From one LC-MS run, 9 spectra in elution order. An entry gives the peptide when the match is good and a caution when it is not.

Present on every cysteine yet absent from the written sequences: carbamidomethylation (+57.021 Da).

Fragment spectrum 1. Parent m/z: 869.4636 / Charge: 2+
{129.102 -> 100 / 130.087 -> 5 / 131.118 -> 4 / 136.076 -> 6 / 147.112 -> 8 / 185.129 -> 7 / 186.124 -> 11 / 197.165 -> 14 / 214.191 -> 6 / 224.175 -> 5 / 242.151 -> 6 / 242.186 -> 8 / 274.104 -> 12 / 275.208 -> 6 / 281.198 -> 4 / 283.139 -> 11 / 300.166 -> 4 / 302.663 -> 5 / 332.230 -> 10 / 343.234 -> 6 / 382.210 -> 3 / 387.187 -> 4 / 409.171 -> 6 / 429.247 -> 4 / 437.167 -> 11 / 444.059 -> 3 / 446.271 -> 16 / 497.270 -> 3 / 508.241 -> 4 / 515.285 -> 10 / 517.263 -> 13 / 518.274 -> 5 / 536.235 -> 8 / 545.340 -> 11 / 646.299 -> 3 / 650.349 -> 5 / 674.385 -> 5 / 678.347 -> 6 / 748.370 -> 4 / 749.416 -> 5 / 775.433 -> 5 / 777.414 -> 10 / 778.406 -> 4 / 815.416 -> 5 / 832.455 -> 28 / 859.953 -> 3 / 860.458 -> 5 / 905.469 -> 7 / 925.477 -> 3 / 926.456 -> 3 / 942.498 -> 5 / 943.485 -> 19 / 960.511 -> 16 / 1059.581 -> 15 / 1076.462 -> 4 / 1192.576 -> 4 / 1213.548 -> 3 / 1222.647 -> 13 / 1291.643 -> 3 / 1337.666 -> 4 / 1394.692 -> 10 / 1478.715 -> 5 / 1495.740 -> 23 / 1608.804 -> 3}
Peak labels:
| m/z | ion |
|---|---|
| 129.10 | y1-H2O |
| 130.09 | y1-NH3 |
| 136.08 | immonium Y |
| 147.11 | y1 |
| 186.12 | GK internal |
| 214.19 | a2 |
| 224.18 | b2-H2O |
| 242.19 | b2 |
| 274.10 | TGD internal |
| 275.21 | y2 |
| 300.17 | NGK internal |
| 332.23 | y3 |
| 343.23 | b3 |
| 387.19 | ITGD internal |
| 429.25 | y4-NH3 |
| 437.17 | TGDY internal |
| 446.27 | y4 |
| 497.27 | b5-H2O |
| 515.29 | b5 |
| 545.34 | y5 |
| 650.35 | a6 |
| 674.39 | y6 |
| 678.35 | b6 |
| 748.37 | y14++ |
| 749.42 | a7 |
| 775.43 | y7 |
| 777.41 | b7 |
| 815.42 | y8-NH3 |
| 832.46 | y8 |
| 859.95 | precursor-H2O++ |
| 860.46 | precursor-NH3++ |
| 905.47 | b8 |
| 942.50 | y9-H2O |
| 943.49 | y9-NH3 |
| 960.51 | y9 |
| 1059.58 | y10 |
| 1192.58 | b11 |
| 1222.65 | y11 |
| 1291.64 | b12 |
| 1337.67 | y12 |
| 1394.69 | y13 |
| 1478.72 | y14-NH3 |
| 1495.74 | y14 |
| 1608.80 | y15 |
Peptide: KITGDYVQGTEVNGKK at M+1
Certainty: 0.99
Intensity explained: 81%
Backbone bonds with an ion: 15 of 15
Protein match: fumarate hydratase (EmuJ_000256500, A0A087W2H9)
Position in protein: 46-61
Taxon: Echinococcus multilocularis
Precursor neutral mass: 1736.913 Da (M+1 peak)

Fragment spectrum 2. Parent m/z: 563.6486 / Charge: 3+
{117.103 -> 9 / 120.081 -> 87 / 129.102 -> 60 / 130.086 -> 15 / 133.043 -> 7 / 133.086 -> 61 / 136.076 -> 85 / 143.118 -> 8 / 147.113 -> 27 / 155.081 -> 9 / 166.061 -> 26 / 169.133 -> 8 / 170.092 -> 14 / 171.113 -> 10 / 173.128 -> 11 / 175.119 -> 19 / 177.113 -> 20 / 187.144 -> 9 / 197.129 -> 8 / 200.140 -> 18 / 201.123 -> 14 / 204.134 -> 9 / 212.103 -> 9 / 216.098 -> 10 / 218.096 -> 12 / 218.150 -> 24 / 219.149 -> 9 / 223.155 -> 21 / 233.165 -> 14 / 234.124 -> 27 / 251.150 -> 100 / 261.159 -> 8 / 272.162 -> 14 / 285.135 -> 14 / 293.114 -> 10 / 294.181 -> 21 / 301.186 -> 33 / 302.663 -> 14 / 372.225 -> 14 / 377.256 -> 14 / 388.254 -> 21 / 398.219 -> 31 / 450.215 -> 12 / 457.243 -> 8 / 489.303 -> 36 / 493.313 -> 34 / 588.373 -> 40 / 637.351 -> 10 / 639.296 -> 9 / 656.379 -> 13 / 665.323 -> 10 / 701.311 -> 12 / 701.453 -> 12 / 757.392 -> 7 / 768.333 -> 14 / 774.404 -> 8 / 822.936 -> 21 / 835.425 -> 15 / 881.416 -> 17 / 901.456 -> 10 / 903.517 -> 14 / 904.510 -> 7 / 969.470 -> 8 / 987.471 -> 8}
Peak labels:
| m/z | ion |
|---|---|
| 129.10 | y1-H2O |
| 130.09 | y1-NH3 |
| 136.08 | immonium Y |
| 147.11 | y1 |
| 200.14 | b2 |
| 201.12 | y2-NH3 |
| 218.15 | y2 |
| 272.16 | TGL internal |
| 294.18 | PPV internal |
| 388.25 | y4 |
| 457.24 | PPVY internal |
| 489.30 | y5 |
| 493.31 | b5 |
| 588.37 | y6 |
| 656.38 | b6 |
| 701.31 | PPVYED internal |
| 701.45 | y7 |
| 903.52 | y9 |
| 969.47 | b9-H2O |
| 987.47 | b9 |
Peptide: KAPPVYEDSLVTGLAK at M+1
Certainty: 0.99
Intensity explained: 38%
Backbone bonds with an ion: 10 of 15
Protein match: Protein F37C4.5 (A0A068YA85)
Position in protein: 535-550
Taxon: Echinococcus multilocularis
Precursor neutral mass: 1687.924 Da (M+1 peak)

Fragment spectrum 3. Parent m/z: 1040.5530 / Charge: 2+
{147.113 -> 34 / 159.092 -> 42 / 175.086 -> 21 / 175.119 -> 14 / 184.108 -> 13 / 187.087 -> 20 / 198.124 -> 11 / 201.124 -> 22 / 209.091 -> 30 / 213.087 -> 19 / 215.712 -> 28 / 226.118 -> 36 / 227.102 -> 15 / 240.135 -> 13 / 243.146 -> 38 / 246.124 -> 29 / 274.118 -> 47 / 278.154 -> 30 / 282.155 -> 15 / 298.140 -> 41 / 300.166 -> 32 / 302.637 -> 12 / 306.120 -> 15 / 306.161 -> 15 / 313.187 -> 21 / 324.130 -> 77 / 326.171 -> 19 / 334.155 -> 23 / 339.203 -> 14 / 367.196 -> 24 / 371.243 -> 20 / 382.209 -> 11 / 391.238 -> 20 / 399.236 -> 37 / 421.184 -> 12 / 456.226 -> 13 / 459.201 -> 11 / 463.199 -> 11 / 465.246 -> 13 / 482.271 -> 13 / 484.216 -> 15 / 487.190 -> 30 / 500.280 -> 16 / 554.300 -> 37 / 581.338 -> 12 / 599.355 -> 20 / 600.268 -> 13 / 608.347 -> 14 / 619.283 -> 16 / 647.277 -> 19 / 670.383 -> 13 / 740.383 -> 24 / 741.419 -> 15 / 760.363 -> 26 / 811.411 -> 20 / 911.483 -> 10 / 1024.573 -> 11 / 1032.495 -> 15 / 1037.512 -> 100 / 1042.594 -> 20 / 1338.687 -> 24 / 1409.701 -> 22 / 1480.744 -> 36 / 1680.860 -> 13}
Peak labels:
| m/z | ion |
|---|---|
| 147.11 | y1 |
| 159.09 | immonium W |
| 201.12 | VT internal |
| 209.09 | PE-H2O internal |
| 226.12 | b2-NH3 |
| 227.10 | PE internal |
| 243.15 | b2 |
| 278.15 | y2 |
| 282.16 | b3-H2O |
| 298.14 | PEA internal |
| 300.17 | b3 |
| 371.24 | a4 |
| 382.21 | b4-NH3 |
| 391.24 | y3 |
| 399.24 | b4 |
| 421.18 | AWY internal |
| 482.27 | b5-H2O |
| 484.22 | PEAW internal |
| 500.28 | b5 |
| 554.30 | y4 |
| 581.34 | b6-H2O |
| 599.36 | b6 |
| 670.38 | b7 |
| 740.38 | y5 |
| 741.42 | b8 |
| 760.36 | PEAWYL internal |
| 811.41 | y6 |
| 911.48 | b10-H2O |
| 1024.57 | b11-H2O |
| 1037.51 | y8 |
| 1042.59 | b11 |
| 1338.69 | y11 |
| 1409.70 | y12 |
| 1480.74 | y13 |
| 1680.86 | y15 |
Peptide: NKGVTVAASTIPEAWYLMK at M+1
Certainty: 0.99
Intensity explained: 60%
Backbone bonds with an ion: 14 of 18
Protein match: Alpha adducin (EmuJ_000104300, A0A087VY88)
Position in protein: 248-266
Taxon: Echinococcus multilocularis
Precursor neutral mass: 2079.091 Da (M+1 peak)

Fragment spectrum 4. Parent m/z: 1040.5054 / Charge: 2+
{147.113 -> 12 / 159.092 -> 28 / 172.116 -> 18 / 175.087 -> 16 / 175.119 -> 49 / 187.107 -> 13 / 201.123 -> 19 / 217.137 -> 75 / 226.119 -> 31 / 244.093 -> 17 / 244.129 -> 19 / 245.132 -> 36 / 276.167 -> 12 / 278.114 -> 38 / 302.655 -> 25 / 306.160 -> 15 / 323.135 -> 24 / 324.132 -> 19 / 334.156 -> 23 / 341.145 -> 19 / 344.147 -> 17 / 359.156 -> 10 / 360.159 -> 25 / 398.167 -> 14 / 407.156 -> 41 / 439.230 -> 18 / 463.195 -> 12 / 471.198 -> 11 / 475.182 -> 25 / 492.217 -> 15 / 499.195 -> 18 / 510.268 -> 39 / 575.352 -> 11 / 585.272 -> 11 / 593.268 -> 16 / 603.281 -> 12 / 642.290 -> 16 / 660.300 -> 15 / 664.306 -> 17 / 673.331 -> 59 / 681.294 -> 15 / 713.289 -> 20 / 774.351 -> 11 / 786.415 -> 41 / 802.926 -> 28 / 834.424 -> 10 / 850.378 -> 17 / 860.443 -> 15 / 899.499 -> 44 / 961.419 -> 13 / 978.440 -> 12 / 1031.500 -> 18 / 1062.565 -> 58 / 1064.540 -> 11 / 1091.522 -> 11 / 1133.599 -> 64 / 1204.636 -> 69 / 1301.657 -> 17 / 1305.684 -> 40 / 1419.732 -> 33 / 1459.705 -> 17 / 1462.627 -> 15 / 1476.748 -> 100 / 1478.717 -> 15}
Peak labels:
| m/z | ion |
|---|---|
| 175.12 | y1 |
| 217.14 | a2 |
| 244.13 | DK internal |
| 245.13 | b2 |
| 276.17 | y2 |
| 344.15 | LDD internal |
| 359.16 | DDK internal |
| 360.16 | b3 |
| 439.23 | y3 |
| 475.18 | b4 |
| 510.27 | y4 |
| 585.27 | b5-H2O |
| 603.28 | b5 |
| 642.29 | b6-H2O |
| 660.30 | b6 |
| 673.33 | y5 |
| 774.35 | b7 |
| 786.42 | y6 |
| 802.93 | y14++ |
| 860.44 | y15++ |
| 899.50 | y7 |
| 1031.50 | precursor-NH3++ |
| 1062.57 | y8 |
| 1133.60 | y9 |
| 1204.64 | y10 |
| 1305.68 | y11 |
| 1419.73 | y12 |
| 1476.75 | y13 |
Peptide: MLDDKGNTAAYLLYAYTR at M+1
Certainty: 0.90
Intensity explained: 60%
Backbone bonds with an ion: 16 of 17
Protein match: arginine--tRNA ligase (EmuJ_000348100, A0A068XVN0)
Position in protein: 525-542
Taxon: Echinococcus multilocularis
Precursor neutral mass: 2078.996 Da (M+1 peak)

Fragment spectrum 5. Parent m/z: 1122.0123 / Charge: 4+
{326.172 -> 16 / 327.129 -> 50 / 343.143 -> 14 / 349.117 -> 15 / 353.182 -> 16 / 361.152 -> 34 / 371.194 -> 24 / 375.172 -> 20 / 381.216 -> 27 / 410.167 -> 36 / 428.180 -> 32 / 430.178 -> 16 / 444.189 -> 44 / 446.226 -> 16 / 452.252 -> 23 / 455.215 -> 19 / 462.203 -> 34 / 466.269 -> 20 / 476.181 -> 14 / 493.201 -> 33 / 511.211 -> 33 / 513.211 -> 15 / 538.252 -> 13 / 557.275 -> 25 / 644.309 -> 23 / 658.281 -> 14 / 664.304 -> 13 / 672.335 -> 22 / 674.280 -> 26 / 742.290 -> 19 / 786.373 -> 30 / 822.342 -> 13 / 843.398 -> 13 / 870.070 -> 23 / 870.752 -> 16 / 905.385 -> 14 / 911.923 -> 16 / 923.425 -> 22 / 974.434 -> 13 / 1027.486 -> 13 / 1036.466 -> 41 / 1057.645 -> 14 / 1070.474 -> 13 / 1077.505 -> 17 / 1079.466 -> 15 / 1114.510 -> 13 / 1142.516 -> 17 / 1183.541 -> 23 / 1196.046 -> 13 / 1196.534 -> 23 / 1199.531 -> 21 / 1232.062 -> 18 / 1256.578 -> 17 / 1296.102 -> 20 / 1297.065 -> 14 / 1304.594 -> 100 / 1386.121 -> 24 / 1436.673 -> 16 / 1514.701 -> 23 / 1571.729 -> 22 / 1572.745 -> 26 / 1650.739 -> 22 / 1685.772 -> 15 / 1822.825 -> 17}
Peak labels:
| m/z | ion |
|---|---|
| 326.17 | PID internal |
| 327.13 | PDN internal |
| 343.14 | ISC-H2O internal |
| 349.12 | STC internal |
| 361.15 | ISC internal |
| 375.17 | TCI internal |
| 381.22 | y3 |
| 428.18 | PDNT internal |
| 444.19 | b4-H2O |
| 452.25 | y4 |
| 455.22 | PIDE internal |
| 462.20 | b4 |
| 557.28 | b5-H2O |
| 644.31 | b6-H2O |
| 672.34 | y6 |
| 786.37 | y14++ |
| 843.40 | y15++ |
| 870.07 | y23+++ |
| 905.39 | b8-H2O |
| 911.92 | y16++ |
| 1036.47 | b9 |
| 1077.51 | y19++ |
| 1183.54 | b10 |
| 1199.53 | y21++ |
| 1296.10 | y23-NH3++ |
| 1304.59 | y23++ |
| 1386.12 | y24++ |
| 1436.67 | y25++ |
| 1514.70 | y13 |
| 1571.73 | y14 |
| 1572.75 | y14 13C |
| 1685.77 | y15 |
| 1822.83 | y16 |
Peptide: TISCLSTCIFPDNTTYPIDETMVHNGPPHFSNYGYAYAK at M+3
Certainty: 0.80
Other possibilities: TISCLSTCIFPDN(+0.98)TTYPIDETMVHNGPPHFSNYGYAYAK at M+2 (0.10)
The extra dalton could be deamidation or an isotope peak.
Protein match: GDP-L-fucose synthase (EmuJ_000476900, A0A068Y5G1)
Position in protein: 124-162
Taxon: Echinococcus multilocularis
Precursor neutral mass: 4484.020 Da (M+3 peak)

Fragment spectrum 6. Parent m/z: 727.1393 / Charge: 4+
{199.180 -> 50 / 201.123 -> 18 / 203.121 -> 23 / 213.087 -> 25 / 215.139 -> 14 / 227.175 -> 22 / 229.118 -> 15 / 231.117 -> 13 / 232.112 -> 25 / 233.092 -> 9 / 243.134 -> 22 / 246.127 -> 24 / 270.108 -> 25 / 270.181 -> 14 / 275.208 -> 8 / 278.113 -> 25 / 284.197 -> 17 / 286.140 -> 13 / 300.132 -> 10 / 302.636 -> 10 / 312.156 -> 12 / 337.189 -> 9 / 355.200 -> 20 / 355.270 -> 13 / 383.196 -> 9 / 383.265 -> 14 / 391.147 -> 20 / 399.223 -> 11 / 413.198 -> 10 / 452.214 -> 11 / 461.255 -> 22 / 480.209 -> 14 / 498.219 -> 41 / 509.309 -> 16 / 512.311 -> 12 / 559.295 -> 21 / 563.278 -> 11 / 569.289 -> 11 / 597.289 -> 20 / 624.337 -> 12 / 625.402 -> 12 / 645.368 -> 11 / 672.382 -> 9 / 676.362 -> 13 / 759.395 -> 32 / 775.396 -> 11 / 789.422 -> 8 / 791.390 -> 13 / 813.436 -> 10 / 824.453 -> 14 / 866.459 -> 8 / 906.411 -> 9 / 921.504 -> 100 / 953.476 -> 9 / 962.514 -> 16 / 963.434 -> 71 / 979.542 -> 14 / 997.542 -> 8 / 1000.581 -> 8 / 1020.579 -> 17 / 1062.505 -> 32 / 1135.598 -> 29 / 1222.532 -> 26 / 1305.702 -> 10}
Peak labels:
| m/z | ion |
|---|---|
| 199.18 | a2 |
| 227.18 | b2 |
| 270.11 | PDG internal |
| 270.18 | IGV internal |
| 275.21 | y2 |
| 284.20 | b3 |
| 286.14 | LDG internal |
| 312.16 | DVP internal |
| 355.27 | a4 |
| 383.27 | b4 |
| 399.22 | GVLE internal |
| 461.26 | y8++ |
| 498.22 | PDGID internal |
| 509.31 | y4 |
| 559.30 | y10-H2O++ |
| 597.29 | PDGIDV internal |
| 624.34 | y5 |
| 759.40 | y14++ |
| 824.45 | y7 |
| 921.50 | y8 |
| 979.54 | b10-H2O |
| 1020.58 | y9 |
| 1135.60 | y10 |
| 1305.70 | y12 |
Peptide: LIGVLELDGSIYNPDGIDVPSLDAYKK at M+1
Certainty: 0.98
Intensity explained: 46%
Backbone bonds with an ion: 12 of 26
Protein match: Glutamate dehydrogenase (A0A068Y8H1)
Position in protein: 293-319
Taxon: Echinococcus multilocularis
Precursor neutral mass: 2904.528 Da (M+1 peak)

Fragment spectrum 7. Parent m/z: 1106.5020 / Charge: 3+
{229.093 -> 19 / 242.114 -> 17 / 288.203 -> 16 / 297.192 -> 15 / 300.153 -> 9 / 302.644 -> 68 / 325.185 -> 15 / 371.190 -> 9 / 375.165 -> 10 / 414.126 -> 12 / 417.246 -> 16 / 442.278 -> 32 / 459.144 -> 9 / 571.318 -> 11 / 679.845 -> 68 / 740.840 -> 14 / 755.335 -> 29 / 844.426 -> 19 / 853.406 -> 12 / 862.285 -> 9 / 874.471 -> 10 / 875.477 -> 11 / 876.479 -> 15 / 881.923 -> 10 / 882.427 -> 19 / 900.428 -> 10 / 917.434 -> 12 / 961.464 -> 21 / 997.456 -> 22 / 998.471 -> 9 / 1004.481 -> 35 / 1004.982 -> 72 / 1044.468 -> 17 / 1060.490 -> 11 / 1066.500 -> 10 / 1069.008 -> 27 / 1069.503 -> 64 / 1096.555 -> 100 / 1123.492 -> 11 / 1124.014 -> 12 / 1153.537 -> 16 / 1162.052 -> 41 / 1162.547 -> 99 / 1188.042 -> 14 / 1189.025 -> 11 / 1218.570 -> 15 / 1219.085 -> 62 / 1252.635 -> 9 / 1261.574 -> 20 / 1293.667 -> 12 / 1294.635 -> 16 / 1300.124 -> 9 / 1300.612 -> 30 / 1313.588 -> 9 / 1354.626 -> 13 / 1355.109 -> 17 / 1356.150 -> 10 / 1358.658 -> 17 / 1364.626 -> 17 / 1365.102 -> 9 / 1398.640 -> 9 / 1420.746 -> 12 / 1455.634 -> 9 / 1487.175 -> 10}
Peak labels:
| m/z | ion |
|---|---|
| 242.11 | b3-H2O |
| 288.20 | y2 |
| 417.25 | y3 |
| 679.85 | y11++ |
| 844.43 | y14++ |
| 1066.50 | y18++ |
| 1188.04 | y20++ |
| 1261.57 | y21++ |
| 1354.63 | y22++ |
Peptide: ASTFNSWFENAEEDLTDPVRCNSLDEIR at M+2
Certainty: 0.75
Other possibilities: ASTFN(+0.98)SWFENAEEDLTDPVRCNSLDEIR at M+1 (0.10); something else (0.15)
The extra dalton could be deamidation or an isotope peak.
Protein match: Spectrin alpha actinin (EmuJ_000151600, A0A087VZH0)
Position in protein: 2063-2090
Taxon: Echinococcus multilocularis
Precursor neutral mass: 3316.484 Da (M+2 peak)

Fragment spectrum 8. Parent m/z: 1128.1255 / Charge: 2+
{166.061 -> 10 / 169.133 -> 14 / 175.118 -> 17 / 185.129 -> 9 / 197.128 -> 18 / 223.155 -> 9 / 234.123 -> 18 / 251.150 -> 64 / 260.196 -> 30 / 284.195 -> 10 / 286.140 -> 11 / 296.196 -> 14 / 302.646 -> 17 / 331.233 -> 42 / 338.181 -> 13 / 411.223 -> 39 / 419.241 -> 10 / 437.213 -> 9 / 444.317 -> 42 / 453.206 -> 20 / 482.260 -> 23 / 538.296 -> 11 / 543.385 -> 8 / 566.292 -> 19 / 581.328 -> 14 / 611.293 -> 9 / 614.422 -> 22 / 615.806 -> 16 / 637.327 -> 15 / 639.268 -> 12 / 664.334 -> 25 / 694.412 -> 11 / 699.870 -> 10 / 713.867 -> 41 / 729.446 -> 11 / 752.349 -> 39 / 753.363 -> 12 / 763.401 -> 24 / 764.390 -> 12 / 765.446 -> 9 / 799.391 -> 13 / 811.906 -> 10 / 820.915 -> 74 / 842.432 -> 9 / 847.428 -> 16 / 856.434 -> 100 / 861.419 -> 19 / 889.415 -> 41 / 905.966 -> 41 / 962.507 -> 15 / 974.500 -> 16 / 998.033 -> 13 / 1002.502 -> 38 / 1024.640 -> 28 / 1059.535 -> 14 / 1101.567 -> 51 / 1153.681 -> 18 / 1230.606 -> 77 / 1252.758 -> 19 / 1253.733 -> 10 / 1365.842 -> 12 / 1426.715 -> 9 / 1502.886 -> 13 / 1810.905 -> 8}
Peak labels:
| m/z | ion |
|---|---|
| 169.13 | PV-CO internal |
| 185.13 | LA internal |
| 197.13 | PV internal |
| 223.16 | a2 |
| 251.15 | b2 |
| 260.20 | y2 |
| 284.20 | AVL internal |
| 286.14 | VDA internal |
| 296.20 | PVV internal |
| 331.23 | y3 |
| 338.18 | b3 |
| 411.22 | PVVD internal |
| 437.21 | LADH internal |
| 444.32 | y4 |
| 453.21 | b4 |
| 482.26 | PVVDA internal |
| 538.30 | a5 |
| 543.39 | y5 |
| 566.29 | b5 |
| 581.33 | PVVDAV internal |
| 614.42 | y6 |
| 615.81 | b11++ |
| 637.33 | b6 |
| 664.33 | b12++ |
| 713.87 | b13++ |
| 729.45 | y7 |
| 752.35 | b7 |
| 763.40 | b14++ |
| 811.91 | b15-H2O++ |
| 820.92 | b15++ |
| 847.43 | b16-H2O++ |
| 856.43 | b16++ |
| 861.42 | a8 |
| 889.42 | b8 |
| 905.97 | b17++ |
| 962.51 | b18++ |
| 974.50 | a9 |
| 998.03 | b19++ |
| 1002.50 | b9 |
| 1024.64 | y10 |
| 1101.57 | b10 |
| 1153.68 | y11 |
| 1230.61 | b11 |
| 1252.76 | y12 |
| 1365.84 | y13 |
| 1426.72 | b13 |
| 1502.89 | y14 |
Peptide: LHSDLADHLVEPVVDAVLAIK at M+1
Certainty: 0.99
Intensity explained: 86%
Backbone bonds with an ion: 18 of 20
Protein match: T complex protein 1 subunit zeta (EmuJ_000140900, A0A077RCZ4)
Position in protein: 163-183
Taxon: Echinococcus multilocularis
Precursor neutral mass: 2254.236 Da (M+1 peak)

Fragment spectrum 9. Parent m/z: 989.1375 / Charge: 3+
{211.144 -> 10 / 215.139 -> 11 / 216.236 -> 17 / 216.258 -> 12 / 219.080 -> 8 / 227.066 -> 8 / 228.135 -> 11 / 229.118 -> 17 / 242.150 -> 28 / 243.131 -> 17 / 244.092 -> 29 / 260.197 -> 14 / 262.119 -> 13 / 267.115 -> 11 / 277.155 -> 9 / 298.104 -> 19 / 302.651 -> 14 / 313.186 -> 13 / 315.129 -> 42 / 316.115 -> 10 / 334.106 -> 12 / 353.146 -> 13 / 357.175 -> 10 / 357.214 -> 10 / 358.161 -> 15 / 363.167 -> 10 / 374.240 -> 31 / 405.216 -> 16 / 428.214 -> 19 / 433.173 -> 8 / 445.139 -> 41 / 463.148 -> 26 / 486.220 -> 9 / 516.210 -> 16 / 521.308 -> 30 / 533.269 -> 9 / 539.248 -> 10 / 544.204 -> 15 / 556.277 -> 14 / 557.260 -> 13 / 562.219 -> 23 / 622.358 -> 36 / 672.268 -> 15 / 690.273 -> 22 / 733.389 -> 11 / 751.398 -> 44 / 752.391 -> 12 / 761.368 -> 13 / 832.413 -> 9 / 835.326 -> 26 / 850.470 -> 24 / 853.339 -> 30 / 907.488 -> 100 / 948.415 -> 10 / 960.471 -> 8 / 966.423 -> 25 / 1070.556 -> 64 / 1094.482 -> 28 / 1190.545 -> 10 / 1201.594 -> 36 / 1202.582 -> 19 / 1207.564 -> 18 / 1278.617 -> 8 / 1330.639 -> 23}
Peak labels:
| m/z | ion |
|---|---|
| 219.08 | AM(+15.99) internal |
| 227.07 | b2-H2O |
| 228.14 | VQ internal |
| 229.12 | DL internal |
| 242.15 | LQ internal |
| 244.09 | QD internal |
| 260.20 | y2 |
| 262.12 | FN internal |
| 277.16 | YL internal |
| 298.10 | b3-H2O |
| 313.19 | QIA internal |
| 315.13 | AQD internal |
| 316.12 | b3 |
| 334.11 | DAM(+15.99) internal |
| 357.18 | QDL internal |
| 357.21 | y3-NH3 |
| 358.16 | DLE internal |
| 363.17 | TFN internal |
| 374.24 | y3 |
| 405.22 | QYL internal |
| 428.21 | IAQD internal |
| 433.17 | DAM(+15.99)V internal |
| 445.14 | b4-H2O |
| 463.15 | b4 |
| 486.22 | QDLE internal |
| 521.31 | y4 |
| 533.27 | QYLQ internal |
| 544.20 | b5-H2O |
| 562.22 | b5 |
| 622.36 | y5 |
| 672.27 | b6-H2O |
| 690.27 | b6 |
| 733.39 | y6-H2O |
| 751.40 | y6 |
| 835.33 | b7-H2O |
| 850.47 | y7 |
| 853.34 | b7 |
| 907.49 | y8 |
| 948.42 | b8-H2O |
| 966.42 | b8 |
| 1070.56 | y9 |
| 1094.48 | b9 |
| 1190.55 | b10-NH3 |
| 1201.59 | y10 |
| 1207.56 | b10 |
| 1278.62 | b11 |
| 1330.64 | y11 |
Peptide: EDAM(+15.99)VQYLQIAQDLEMYGVETFNIK at M+1
Certainty: 0.99
Intensity explained: 83%
Backbone bonds with an ion: 19 of 24
Protein match: Antigen II/3 (elp, Q05768)
Position in protein: 187-211
Taxon: Echinococcus multilocularis
Precursor neutral mass: 2964.391 Da (M+1 peak)

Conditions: Sample: Echinococcus multilocularis. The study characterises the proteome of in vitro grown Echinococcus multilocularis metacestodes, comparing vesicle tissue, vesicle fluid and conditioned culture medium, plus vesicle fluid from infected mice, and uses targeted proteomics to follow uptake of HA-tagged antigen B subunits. Sample conditions: material: metacestode vesicle tissue; method: nanoLC C18, Q Exactive, data-dependent label-free. Protein cleavage by trypsin. Dissociation method: HCD.